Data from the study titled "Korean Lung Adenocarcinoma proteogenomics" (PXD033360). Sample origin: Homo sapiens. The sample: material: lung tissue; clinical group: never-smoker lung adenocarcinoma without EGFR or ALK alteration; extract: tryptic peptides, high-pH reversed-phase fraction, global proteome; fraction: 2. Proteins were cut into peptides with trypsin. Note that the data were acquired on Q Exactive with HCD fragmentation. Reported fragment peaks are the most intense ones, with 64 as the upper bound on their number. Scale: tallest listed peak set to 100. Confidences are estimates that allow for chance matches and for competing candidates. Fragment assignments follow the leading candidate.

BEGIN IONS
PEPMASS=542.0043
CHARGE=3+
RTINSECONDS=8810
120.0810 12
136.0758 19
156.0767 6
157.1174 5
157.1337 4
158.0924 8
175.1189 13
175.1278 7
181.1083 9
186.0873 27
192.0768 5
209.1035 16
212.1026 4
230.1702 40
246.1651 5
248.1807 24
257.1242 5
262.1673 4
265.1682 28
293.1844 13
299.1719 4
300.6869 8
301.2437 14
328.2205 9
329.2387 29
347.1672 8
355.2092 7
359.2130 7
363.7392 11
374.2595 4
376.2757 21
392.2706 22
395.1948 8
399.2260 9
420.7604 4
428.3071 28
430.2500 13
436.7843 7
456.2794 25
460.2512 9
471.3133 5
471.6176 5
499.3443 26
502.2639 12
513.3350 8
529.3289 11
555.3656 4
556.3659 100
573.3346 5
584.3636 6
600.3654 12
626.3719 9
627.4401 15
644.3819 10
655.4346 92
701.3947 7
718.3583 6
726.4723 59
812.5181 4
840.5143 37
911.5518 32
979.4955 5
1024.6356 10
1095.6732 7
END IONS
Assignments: 376.2757: y1, 529.3289: y2, 265.1682: y2++, 600.3654: y3, 300.6869: y3++, 329.2387: b1, 428.3071: b2, 499.3443: b3, 556.3659: b4, 655.4346: b5, 726.4723: b6, 840.5143: b7, 911.5518: b8, 1024.6356: b9, 1095.6732: b10, 301.2437: a1, 627.4401: a5, 812.5181: a7, 158.0924: int. AN-CO, 186.0873: int. AN, 257.1242: int. ANA, 299.1719: int. NAL, 230.1702: tag ion
Leading candidate: [TMT6plex]-VVAGVANALAH[Oxidation]K[TMT6plex] [90%]
Modified residues: a TMT 6/10/11-plex tag on the N-terminus, oxidation on H11 and a TMT 6/10/11-plex tag on K12; Share of listed intensity explained: 62%; Bond coverage: 11 of 11; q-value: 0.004; Observed mass: 1622.991 Da